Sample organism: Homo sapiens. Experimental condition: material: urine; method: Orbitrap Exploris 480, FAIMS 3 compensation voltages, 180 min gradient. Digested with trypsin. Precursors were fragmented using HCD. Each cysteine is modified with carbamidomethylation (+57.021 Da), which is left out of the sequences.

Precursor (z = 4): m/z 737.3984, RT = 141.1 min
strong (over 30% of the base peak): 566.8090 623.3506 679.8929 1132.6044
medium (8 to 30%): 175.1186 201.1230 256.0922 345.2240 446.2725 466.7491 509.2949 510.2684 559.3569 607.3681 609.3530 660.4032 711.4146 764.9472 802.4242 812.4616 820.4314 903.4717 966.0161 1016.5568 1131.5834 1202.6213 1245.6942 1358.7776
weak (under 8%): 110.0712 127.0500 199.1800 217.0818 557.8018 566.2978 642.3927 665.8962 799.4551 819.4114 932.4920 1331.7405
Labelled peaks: 110.07 is H immonium, 175.12 is y1, 201.12 is b2, 217.08 is internal SE, 345.22 is y3, 446.27 is y4, 509.29 is b9^2, 557.80 is b10-18^2, 559.36 is y5, 566.30 is y10^2, 566.81 is b10^2, 607.37 is b5, 623.35 is b11^2, 642.39 is y6-18, 660.40 is y6, 679.89 is b12^2, 764.95 is b14^2, 799.46 is b15-18^2, 802.42 is y7-18, 820.43 is y7, 903.47 is y8-18, 1016.56 is y9-18, 1131.58 is y10, 1132.60 is b10, 1202.62 is y11, 1245.69 is b11, 1358.78 is b12
Peptide call: LSLHRPALEDLLLGSEAN[Ammonia-loss]LTCTLTGLR [medium, 75%]